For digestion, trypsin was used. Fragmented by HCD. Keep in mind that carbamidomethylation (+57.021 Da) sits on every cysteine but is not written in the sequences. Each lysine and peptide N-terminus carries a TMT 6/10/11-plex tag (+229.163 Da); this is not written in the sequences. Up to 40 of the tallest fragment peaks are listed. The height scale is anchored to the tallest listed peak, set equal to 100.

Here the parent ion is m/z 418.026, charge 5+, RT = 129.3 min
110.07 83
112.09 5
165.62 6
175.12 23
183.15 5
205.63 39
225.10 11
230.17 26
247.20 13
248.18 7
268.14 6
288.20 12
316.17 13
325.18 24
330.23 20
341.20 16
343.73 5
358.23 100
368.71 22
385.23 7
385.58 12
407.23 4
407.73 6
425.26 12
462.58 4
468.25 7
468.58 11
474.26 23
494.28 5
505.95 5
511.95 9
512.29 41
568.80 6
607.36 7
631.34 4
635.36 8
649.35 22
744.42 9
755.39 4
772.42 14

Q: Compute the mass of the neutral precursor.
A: Using (m/z − 1.00728) × 5, the mass is 2085.094 Da.

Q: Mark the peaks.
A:
  358.23 b1
  110.07 imm H
  512.29 y4
  230.17 intact tag
  325.18 y5(2+)
  175.12 y1
  649.35 y5
  330.23 a1
  316.17 y5-H2O(2+)
  288.20 y2
  425.26 y3
  225.10 HS internal
  568.80 y10-H3PO4(2+)
  494.28 y4-H2O
  112.09 imm R-NH3
  631.34 y5-H2O

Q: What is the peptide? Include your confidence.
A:
- QPLQRPLS[Phospho]AHHSHIR | 0.98

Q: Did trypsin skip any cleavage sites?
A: None.

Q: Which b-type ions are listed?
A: b1.

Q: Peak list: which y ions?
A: y1, y2, y3, y4 and y5.

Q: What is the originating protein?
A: Uncharacterized protein (CHLRE_09g389150v5, A0A2K3DDM6), residues 21 to 35.